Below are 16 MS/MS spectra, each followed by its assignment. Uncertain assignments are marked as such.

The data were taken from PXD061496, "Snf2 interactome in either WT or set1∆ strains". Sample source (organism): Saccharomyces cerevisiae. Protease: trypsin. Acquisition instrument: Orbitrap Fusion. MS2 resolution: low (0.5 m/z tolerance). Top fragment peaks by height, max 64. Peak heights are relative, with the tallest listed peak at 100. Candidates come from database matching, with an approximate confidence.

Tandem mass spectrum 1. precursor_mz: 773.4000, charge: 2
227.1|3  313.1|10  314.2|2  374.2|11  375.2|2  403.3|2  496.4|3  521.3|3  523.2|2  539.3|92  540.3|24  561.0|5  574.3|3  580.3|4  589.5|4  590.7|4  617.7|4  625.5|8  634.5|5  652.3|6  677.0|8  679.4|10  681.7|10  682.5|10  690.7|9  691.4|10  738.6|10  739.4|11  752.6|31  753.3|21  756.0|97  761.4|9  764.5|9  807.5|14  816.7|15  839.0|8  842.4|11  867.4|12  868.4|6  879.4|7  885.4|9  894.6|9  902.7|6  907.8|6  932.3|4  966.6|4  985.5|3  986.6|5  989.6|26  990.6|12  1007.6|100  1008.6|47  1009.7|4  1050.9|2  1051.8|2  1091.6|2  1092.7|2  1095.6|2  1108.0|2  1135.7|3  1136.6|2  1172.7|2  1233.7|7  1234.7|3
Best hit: IHSIEVQSLPEFF (prob. 0.99)
Molecular formula: C73H108N16O21; Monoisotopic mass: 1544.7875 Da; Share of listed intensity explained: 52%; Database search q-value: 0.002
What each peak is: y(2) at 313.1, y(4) at 539.3, y(5) at 652.3, y(6) at 739.4, y(7) at 867.4, y(8) at 966.6, y(9) at 1095.6, b(5) at 580.3, b(6) at 679.4, b(7) at 807.5, b(8) at 894.6, b(9) at 1007.6, b(11) at 1233.7, y(4)-H2O at 521.3, y(5)-H2O at 634.5, b(9)-H2O at 989.6, prec-H2O++ at 764.5, y(4) iso1 at 540.3, y(7) iso1 at 868.4, b(9) iso1 at 1008.6, b(11) iso1 at 1234.7

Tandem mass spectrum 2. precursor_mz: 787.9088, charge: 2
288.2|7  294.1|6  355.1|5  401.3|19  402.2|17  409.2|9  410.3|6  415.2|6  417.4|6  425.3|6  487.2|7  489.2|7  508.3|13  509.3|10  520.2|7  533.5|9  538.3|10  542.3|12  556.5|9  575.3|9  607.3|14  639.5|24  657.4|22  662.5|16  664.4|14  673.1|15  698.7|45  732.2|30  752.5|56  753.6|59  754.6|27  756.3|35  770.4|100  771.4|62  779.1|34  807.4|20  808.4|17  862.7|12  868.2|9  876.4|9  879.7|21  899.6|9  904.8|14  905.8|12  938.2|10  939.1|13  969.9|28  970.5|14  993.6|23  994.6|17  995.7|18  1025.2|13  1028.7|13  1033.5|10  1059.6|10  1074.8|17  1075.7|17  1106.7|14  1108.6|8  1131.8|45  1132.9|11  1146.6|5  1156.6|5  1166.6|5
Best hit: FSSFIE[Carbamidomethyl]SIVVDFK (prob. 0.35); alternatively [Carbamidomethyl]-FSSFIESIVVDFK (prob. 0.05); alternatively none of these (prob. 0.60)
The site of the modification is ambiguous.
What each peak is (best match): y(3) at 409.2, y(4) at 508.3, y(5) at 607.3, y(7) at 807.4, y(8) at 993.6, y(9) at 1106.7, b(10) at 1166.6, prec-H2O++ at 779.1, y(8) iso1 at 994.6

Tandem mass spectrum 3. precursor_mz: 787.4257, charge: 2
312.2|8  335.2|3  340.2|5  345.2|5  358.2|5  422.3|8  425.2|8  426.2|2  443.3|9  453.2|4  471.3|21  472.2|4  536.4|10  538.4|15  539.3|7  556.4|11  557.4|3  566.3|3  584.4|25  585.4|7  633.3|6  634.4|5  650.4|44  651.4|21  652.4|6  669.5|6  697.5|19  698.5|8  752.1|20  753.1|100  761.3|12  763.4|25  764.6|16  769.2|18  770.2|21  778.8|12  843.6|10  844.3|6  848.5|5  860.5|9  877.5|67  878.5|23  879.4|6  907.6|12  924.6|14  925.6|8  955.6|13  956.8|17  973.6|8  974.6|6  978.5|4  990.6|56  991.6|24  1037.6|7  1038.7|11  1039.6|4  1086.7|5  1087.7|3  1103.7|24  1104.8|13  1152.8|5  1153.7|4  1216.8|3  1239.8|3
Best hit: [Formyl]-LSEIILNINNSTSK (prob. 0.65); alternatively LS[Formyl]EIILNINNSTSK (prob. 0.20); alternatively none of these (prob. 0.15)
The site of the modification is ambiguous.
What each peak is (best match): y(3) at 335.2, y(4) at 422.3, y(5) at 536.4, y(6) at 650.4, y(7) at 763.4, y(8) at 877.5, y(9) at 990.6, y(10) at 1103.7, y(11) at 1216.8, b(3) at 358.2, b(4) at 471.3, b(5) at 584.4, b(6) at 697.5, b(8) at 924.6, b(9) at 1038.7, b(10) at 1152.8, b(11) at 1239.8, y(6)-NH3 at 633.3, y(8)-NH3 at 860.5, y(9)-NH3 at 973.6, y(10)-NH3 at 1086.7, b(3)-H2O at 340.2, b(4)-H2O at 453.2, b(5)-H2O at 566.3, b(8)-NH3 at 907.6, a(4) at 443.3, a(5) at 556.4, a(6) at 669.5, prec-H2O++ at 778.8, b(4) iso1 at 472.2, b(5) iso1 at 585.4, y(6) iso1 at 651.4, b(6) iso1 at 698.5, y(8) iso1 at 878.5, b(8) iso1 at 925.6, y(9)-NH3 iso1 at 974.6, y(9) iso1 at 991.6, b(9) iso1 at 1039.6, y(10)-NH3 iso1 at 1087.7, y(10) iso1 at 1104.8, b(10) iso1 at 1153.7

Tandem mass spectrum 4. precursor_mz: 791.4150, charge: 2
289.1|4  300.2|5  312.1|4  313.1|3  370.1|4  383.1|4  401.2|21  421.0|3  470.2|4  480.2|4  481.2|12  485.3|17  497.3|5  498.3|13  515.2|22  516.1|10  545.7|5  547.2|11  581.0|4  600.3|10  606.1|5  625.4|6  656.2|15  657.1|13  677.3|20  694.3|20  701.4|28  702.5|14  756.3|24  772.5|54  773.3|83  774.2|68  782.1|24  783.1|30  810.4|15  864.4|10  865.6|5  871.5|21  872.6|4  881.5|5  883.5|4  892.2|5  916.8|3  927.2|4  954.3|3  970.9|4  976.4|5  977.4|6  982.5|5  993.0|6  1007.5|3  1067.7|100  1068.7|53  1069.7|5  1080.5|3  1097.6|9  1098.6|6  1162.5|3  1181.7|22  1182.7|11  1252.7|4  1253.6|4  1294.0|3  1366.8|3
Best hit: NTNANPVVATDPVAAK (prob. 0.99)
Molecular formula: C67H112N20O24; Monoisotopic mass: 1580.8158 Da; Share of listed intensity explained: 55%; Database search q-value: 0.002
What each peak is: y(3) at 289.1, y(5) at 485.3, y(6) at 600.3, y(7) at 701.4, y(8) at 772.5, y(9) at 871.5, y(11) at 1067.7, y(12) at 1181.7, y(13) at 1252.7, y(14) at 1366.8, b(4) at 401.2, b(5) at 515.2, b(8) at 810.4, b(9) at 881.5, b(10) at 982.5, b(11) at 1097.6, b(3)-H2O at 312.1, b(4)-H2O at 383.1, b(5)-H2O at 497.3, b(5)-NH3 at 498.3, b(7)-NH3 at 694.3, b(9)-NH3 at 864.4, b(11)-NH3 at 1080.5, y(7) iso1 at 702.5, b(9)-NH3 iso1 at 865.6, y(9) iso1 at 872.6, y(11) iso1 at 1068.7, b(11) iso1 at 1098.6, y(12) iso1 at 1182.7, y(13) iso1 at 1253.6

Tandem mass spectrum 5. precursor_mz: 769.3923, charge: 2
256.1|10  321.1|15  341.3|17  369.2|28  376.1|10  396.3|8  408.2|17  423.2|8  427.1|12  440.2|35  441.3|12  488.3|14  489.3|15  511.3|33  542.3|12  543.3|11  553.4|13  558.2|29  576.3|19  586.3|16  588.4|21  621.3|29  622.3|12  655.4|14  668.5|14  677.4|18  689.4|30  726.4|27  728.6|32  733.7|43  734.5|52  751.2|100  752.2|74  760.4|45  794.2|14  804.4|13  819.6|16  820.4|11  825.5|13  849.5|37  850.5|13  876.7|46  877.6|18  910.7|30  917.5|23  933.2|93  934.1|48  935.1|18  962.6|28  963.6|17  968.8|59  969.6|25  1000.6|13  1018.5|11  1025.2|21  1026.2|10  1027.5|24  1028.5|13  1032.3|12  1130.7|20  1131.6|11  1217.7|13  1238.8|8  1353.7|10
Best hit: [Formyl]-M[Oxidation]LSSILDINVSSSK (prob. 0.80); alternatively M[Oxidation]LS[Formyl]SILDINVSSSK (prob. 0.05)
The site of the modification is ambiguous.
What each peak is (best match): y(4) at 408.2, y(6) at 621.3, y(7) at 734.5, y(8) at 849.5, y(9) at 962.6, b(3) at 376.1, b(5) at 576.3, b(6) at 689.4, b(7) at 804.4, b(8) at 917.5, b(10) at 1130.7, b(11) at 1217.7, y(5)-H2O at 489.3, b(5)-H2O at 558.2, prec-H2O++ at 760.4, y(6) iso1 at 622.3, y(8) iso1 at 850.5, y(9) iso1 at 963.6, b(10) iso1 at 1131.6

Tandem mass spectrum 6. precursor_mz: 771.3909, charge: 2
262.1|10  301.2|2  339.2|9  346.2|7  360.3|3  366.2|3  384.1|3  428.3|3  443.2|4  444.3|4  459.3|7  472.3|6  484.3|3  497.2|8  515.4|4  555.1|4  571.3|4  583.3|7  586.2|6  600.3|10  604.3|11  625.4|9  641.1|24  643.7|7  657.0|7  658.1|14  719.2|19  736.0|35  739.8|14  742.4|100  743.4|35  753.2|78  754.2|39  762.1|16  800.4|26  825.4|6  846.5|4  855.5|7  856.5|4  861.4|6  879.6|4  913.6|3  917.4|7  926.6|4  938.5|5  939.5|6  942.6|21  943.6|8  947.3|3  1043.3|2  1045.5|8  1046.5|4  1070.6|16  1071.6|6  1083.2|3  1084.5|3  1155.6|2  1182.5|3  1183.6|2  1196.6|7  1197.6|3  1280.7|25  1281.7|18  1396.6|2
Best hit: NM[Oxidation]PLQSIPE[Carbamidomethyl]IGNR (prob. 0.70); alternatively none of these (prob. 0.30)
What each peak is: y(3) at 346.2, y(4) at 459.3, y(6) at 742.4, y(7) at 855.5, y(7)++ at 428.3, y(8) at 942.6, y(9) at 1070.6, y(11) at 1280.7, y(11)++ at 641.1, b(2) at 262.1, b(4) at 472.3, b(5) at 600.3, b(7) at 800.4, b(10) at 1196.6, b(5)-NH3 at 583.3, b(8)-H2O at 879.6, a(4) at 444.3, y(6) iso1 at 743.4, y(7) iso1 at 856.5, y(8) iso1 at 943.6, y(9) iso1 at 1071.6, b(10) iso1 at 1197.6, y(11) iso1 at 1281.7

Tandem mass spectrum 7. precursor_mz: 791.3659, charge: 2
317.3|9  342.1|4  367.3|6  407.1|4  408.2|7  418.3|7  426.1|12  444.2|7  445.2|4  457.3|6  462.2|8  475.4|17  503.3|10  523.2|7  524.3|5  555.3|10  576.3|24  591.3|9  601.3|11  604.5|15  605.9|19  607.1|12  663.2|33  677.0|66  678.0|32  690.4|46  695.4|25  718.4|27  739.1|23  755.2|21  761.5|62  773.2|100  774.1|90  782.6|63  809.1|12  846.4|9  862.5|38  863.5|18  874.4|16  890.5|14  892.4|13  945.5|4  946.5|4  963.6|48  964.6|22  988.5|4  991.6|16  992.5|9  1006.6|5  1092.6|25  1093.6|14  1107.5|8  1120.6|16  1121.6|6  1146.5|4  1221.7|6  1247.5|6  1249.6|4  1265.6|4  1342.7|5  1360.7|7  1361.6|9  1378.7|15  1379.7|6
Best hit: SGSTEET[Formyl]TANTGTIGK (prob. 0.45); alternatively SGSTEETT[Formyl]ANTGTIGK (prob. 0.35); alternatively none of these (prob. 0.20)
The site of the modification is ambiguous.
What each peak is (best match): y(3) at 317.3, y(4) at 418.3, y(5) at 475.4, y(6) at 576.3, y(7) at 690.4, y(8) at 761.5, y(9) at 862.5, y(10) at 991.6, y(11) at 1120.6, y(12) at 1249.6, b(5) at 462.2, b(6) at 591.3, b(9) at 892.4, b(10) at 1006.6, b(11) at 1107.5, b(13) at 1265.6, b(14) at 1378.7, y(5)-H2O at 457.3, y(15)-H2O++ at 739.1, b(5)-H2O at 444.2, b(9)-H2O at 874.4, b(10)-H2O at 988.5, b(12)-H2O at 1146.5, b(13)-H2O at 1247.5, b(14)-H2O at 1360.7, b(14)-NH3 at 1361.6, prec-H2O++ at 782.6, y(9) iso1 at 863.5, y(10) iso1 at 992.5, y(11) iso1 at 1121.6, b(14) iso1 at 1379.7

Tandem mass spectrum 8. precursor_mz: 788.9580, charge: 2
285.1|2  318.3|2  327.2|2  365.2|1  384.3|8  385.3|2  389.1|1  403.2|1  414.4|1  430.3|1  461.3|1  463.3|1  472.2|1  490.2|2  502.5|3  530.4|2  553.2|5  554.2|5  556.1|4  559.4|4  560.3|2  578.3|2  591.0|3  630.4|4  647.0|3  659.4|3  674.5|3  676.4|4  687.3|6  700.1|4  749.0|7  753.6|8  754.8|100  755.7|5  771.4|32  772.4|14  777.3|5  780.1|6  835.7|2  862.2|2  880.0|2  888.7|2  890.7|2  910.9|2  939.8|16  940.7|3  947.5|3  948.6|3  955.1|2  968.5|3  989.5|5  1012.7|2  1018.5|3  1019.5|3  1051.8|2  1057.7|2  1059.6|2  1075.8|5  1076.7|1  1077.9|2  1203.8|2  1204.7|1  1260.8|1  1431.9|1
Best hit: unassigned

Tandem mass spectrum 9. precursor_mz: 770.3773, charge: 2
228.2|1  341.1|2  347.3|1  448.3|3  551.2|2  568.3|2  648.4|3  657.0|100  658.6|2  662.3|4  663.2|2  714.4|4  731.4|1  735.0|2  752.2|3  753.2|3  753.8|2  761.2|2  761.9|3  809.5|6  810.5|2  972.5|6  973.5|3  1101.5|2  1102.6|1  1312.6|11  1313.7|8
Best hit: LNPNEYFS[Formyl]VTTAR (prob. 0.80); alternatively LNPNEYFSVT[Formyl]TAR (prob. 0.05); alternatively none of these (prob. 0.15)
The site of the modification is ambiguous.
What each peak is (best match): y(3) at 347.3, y(4) at 448.3, y(6) at 662.3, y(7) at 809.5, y(8) at 972.5, y(9) at 1101.5, y(11) at 1312.6, y(11)++ at 657.0, b(5) at 568.3, b(6) at 731.4, y(7) iso1 at 810.5, y(8) iso1 at 973.5, y(9) iso1 at 1102.6, y(11) iso1 at 1313.7

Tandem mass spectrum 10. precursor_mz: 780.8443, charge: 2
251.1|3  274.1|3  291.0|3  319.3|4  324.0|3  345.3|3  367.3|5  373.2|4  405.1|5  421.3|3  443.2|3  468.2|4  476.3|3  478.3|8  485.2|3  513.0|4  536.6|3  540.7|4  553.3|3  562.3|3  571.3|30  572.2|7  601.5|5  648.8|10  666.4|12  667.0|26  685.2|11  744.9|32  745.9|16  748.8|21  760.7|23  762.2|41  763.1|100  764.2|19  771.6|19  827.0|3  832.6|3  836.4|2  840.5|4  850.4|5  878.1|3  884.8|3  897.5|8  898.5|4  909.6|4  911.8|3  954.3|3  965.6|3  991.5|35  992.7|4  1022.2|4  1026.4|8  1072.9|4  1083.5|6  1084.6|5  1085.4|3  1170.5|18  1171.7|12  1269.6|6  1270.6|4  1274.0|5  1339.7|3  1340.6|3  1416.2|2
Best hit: no confident match

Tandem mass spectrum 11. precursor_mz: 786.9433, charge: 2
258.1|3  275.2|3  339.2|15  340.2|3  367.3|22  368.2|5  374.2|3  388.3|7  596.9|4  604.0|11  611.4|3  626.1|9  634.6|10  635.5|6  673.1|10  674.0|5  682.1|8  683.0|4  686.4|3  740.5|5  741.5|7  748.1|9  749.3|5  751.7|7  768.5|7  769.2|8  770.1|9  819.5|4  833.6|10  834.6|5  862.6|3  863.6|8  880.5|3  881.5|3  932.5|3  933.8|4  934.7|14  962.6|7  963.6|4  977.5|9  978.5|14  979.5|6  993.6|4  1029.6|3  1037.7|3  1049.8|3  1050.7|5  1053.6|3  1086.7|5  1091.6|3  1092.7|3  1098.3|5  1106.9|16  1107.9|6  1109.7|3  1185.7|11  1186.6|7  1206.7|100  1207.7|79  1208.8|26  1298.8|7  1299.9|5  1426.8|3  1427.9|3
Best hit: K[Formyl]PIPFEFQAVIQK (prob. 0.35); alternatively [Formyl]-KPIPFEFQAVIQK (prob. 0.25); alternatively none of these (prob. 0.40)
The site of the modification is ambiguous.
What each peak is (best match): y(2) at 275.2, y(3) at 388.3, y(6) at 686.4, y(7) at 833.6, y(8) at 962.6, y(9) at 1109.7, y(10) at 1206.7, y(10)++ at 604.0, b(3) at 367.3, b(5) at 611.4, b(6) at 740.5, b(9) at 1086.7, b(10) at 1185.7, b(11) at 1298.8, b(12) at 1426.8, y(2)-NH3 at 258.1, y(9)-H2O at 1091.6, a(3) at 339.2, b(3) iso1 at 368.2, y(7) iso1 at 834.6, y(8) iso1 at 963.6, b(10) iso1 at 1186.6, y(10) iso1 at 1207.7, b(11) iso1 at 1299.9, b(12) iso1 at 1427.9

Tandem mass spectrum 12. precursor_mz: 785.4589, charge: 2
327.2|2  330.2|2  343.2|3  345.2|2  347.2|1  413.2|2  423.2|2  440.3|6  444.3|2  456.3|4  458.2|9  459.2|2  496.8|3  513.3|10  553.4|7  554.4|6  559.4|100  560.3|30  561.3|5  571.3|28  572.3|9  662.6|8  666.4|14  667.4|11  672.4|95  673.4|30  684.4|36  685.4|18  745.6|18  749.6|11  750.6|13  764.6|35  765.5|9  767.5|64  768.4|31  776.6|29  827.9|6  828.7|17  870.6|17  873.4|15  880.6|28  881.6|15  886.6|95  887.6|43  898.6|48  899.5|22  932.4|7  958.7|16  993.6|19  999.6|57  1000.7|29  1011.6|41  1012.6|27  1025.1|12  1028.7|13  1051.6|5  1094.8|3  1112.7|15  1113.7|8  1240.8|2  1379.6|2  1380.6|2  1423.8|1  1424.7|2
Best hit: LDTQLITLLPS[Formyl]SLK (prob. 0.70); alternatively LDTQLITLLPSS[Formyl]LK (prob. 0.15); alternatively none of these (prob. 0.15)
The site of the modification is ambiguous.
What each peak is (best match): y(3) at 347.2, y(5) at 559.4, y(6) at 672.4, y(8) at 886.6, y(9) at 999.6, y(10) at 1112.7, y(11) at 1240.8, b(3) at 330.2, b(4) at 458.2, b(5) at 571.3, b(6) at 684.4, b(8) at 898.6, b(9) at 1011.6, b(13) at 1423.8, y(4)-H2O at 444.3, y(10)-H2O at 1094.8, y(12)-H2O++ at 662.6, b(4)-H2O at 440.3, b(5)-H2O at 553.4, b(6)-H2O at 666.4, b(8)-H2O at 880.6, b(9)-H2O at 993.6, a(8) at 870.6, b(7)-H2O or y(7)-H2O at 767.5, prec-H2O++ at 776.6, b(4) iso1 at 459.2, y(5) iso1 at 560.3, b(5) iso1 at 572.3, y(6) iso1 at 673.4, b(6) iso1 at 685.4, y(8) iso1 at 887.6, b(8) iso1 at 899.5, y(9) iso1 at 1000.7, b(9) iso1 at 1012.6, y(10) iso1 at 1113.7

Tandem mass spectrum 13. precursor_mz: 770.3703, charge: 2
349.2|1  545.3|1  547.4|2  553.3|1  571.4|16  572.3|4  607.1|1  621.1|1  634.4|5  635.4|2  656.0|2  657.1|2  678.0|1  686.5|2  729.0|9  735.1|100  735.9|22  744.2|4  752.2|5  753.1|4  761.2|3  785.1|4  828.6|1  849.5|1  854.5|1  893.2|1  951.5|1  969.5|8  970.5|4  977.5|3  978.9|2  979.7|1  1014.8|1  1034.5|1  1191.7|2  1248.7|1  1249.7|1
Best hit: [Carbamidomethyl]-YQTIQYDPPETK (prob. 0.40); alternatively none of these (prob. 0.60)
What each peak is: y(5) at 571.4, y(8) at 977.5, b(6) at 854.5, b(7) at 969.5, b(7)-H2O at 951.5, y(5) iso1 at 572.3, b(7) iso1 at 970.5

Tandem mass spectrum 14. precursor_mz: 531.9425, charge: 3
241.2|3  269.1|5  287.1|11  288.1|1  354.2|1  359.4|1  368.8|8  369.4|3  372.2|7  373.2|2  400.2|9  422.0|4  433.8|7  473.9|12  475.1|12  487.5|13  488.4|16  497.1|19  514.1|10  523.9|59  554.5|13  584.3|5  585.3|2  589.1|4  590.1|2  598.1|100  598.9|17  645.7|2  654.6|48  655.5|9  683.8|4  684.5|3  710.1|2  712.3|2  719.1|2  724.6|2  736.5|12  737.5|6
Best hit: [Formyl]-EEISDQKPIEHIK (prob. 0.85); alternatively none of these (prob. 0.15)
Molecular formula: C69H112N18O25; Monoisotopic mass: 1592.8046 Da; Share of listed intensity explained: 57%; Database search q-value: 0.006
What each peak is: y(6) at 736.5, y(6)++ at 368.8, y(8)++ at 497.1, y(9)++ at 554.5, y(10)++ at 598.1, y(11)++ at 654.6, y(12)++ at 719.1, b(2) at 287.1, b(3) at 400.2, b(12)++ at 724.6, b(2)-H2O at 269.1, b(5)-H2O at 584.3, a(3) at 372.2, b(5)-H2O iso1 at 585.3, y(6) iso1 at 737.5

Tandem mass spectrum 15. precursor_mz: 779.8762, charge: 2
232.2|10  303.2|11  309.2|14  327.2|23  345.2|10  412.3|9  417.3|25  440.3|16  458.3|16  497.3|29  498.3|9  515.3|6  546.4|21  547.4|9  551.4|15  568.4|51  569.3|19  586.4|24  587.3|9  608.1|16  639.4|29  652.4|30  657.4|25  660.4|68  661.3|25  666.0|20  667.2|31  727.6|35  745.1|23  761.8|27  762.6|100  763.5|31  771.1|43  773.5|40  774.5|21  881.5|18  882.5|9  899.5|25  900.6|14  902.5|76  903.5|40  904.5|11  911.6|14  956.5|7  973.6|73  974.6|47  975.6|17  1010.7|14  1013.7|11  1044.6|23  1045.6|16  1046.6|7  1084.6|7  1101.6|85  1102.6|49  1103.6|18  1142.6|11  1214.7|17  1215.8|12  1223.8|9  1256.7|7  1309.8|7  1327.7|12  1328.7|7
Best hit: unidentified

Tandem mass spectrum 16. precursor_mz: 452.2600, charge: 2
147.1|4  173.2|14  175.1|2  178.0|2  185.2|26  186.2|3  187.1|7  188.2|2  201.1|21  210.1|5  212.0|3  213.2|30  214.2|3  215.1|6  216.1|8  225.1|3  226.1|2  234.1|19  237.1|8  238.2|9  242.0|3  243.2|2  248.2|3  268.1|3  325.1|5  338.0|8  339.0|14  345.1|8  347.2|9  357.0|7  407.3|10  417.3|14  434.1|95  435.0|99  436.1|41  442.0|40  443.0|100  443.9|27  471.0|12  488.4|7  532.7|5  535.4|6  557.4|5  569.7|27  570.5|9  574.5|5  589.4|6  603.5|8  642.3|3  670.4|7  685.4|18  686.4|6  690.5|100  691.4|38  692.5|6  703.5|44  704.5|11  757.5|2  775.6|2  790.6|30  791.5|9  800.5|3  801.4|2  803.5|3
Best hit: LST[Formyl]NLISK (prob. 0.90)
Molecular formula: C39H70N10O14; Monoisotopic mass: 902.5073 Da; Share of listed intensity explained: 29%; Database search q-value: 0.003
What each peak is: y(1) at 147.1, y(2) at 234.1, y(3) at 347.2, y(5) at 574.5, y(6) at 703.5, y(7) at 790.6, b(2) at 201.1, b(6) at 670.4, b(7) at 757.5, y(2)-H2O at 216.1, y(6)-H2O at 685.4, a(2) at 173.2, prec-H2O++ at 443.0, y(6) iso1 at 704.5, y(7) iso1 at 791.5